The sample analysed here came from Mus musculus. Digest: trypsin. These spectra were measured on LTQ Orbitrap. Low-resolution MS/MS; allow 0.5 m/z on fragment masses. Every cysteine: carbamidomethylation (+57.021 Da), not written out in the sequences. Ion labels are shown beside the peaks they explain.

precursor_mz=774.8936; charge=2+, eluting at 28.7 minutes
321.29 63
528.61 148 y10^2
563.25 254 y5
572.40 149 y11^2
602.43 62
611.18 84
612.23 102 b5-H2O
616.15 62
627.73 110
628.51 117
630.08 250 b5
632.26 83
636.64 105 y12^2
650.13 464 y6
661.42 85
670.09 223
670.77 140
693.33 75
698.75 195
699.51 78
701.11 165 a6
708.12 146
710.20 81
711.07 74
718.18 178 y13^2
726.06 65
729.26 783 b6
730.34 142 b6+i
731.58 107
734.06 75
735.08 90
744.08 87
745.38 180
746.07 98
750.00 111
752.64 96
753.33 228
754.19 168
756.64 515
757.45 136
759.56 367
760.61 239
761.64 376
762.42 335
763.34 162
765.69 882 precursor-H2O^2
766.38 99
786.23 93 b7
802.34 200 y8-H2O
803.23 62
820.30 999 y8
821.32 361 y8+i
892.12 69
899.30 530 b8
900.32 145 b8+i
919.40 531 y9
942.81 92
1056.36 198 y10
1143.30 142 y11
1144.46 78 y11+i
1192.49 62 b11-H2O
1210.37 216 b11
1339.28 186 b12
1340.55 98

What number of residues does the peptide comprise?
14 residues long.

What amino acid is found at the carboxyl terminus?
Residue: lysine (K).

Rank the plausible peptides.
IYESHVGISSHEGK(+6)
Confidence in the match: very high
Alternative assignments: nothing close

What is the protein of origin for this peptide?
1,4-alpha-glucan-branching enzyme (Gbe1, Q9D6Y9), residues 199 to 212; it is shared, with other genes numbering 1.

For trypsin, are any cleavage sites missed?
None were missed.

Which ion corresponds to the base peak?
The peak at m/z 820.30 belongs to y8, i.e. the last 8 residues (GISSHEGK), charge 1+.